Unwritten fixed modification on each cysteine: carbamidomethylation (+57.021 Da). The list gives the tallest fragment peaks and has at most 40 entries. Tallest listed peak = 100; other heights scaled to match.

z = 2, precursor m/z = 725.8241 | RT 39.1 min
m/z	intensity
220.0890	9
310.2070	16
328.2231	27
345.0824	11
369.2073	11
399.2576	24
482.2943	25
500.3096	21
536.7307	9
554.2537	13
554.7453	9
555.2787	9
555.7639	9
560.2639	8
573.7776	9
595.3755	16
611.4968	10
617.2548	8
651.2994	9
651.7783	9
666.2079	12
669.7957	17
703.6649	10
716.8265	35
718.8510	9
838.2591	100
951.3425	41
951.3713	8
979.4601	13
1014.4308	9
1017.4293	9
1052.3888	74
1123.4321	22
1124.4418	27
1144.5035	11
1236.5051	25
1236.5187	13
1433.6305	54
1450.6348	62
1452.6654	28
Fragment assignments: nothing assigned
Proposed peptides: no reliable match
Observed mass: 1449.634 Da

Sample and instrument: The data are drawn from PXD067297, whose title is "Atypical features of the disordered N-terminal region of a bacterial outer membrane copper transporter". The sample originates from Caulobacter vibrioides NA1000. Sample details: strain: NA1000; medium: PYE. Enzyme: trypsin. Spectrometer: timsTOF Pro.